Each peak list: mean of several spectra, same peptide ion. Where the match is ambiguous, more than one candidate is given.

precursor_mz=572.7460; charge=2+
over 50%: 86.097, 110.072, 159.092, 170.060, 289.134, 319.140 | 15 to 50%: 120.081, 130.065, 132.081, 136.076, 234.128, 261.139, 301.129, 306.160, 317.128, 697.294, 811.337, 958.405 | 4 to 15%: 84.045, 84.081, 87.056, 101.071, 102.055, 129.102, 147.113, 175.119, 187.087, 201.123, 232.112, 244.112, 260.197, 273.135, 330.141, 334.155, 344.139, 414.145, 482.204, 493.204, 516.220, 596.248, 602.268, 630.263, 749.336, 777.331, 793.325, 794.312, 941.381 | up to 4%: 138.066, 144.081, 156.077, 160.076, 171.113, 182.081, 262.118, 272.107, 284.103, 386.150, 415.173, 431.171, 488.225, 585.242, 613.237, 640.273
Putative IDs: {"WFNTNYHY": 0.99}
Modified residues: none
Elemental formula: C56H65N13O14
Bond coverage: 7 of 7
Taxon: Escherichia coli
Order not fixed by the main ion series: none
Peaks accounted for: 87.056: Imm-N; 110.072: Imm-H; 120.081: Imm-F; 136.076: Imm-Y; 159.092: Imm-W; 182.081: y1; 234.128: int. FN-CO; 262.118: int. FN; 301.129: y2-H2O; 306.160: a2; 319.140: y2; 330.141: int. NTN; 334.155: b2; 415.173: int. NYH; 431.171: b3-NH3; 482.204: y3; 493.204: int. NTNY; 516.220: int. TNYH; 596.248: y4; 697.294: y5; 793.325: y6-H2O; 794.312: y6-NH3; 811.337: y6; 941.381: y7-NH3; 958.405: y7

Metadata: Taxonomy: Escherichia coli. Fragmentation = HCD.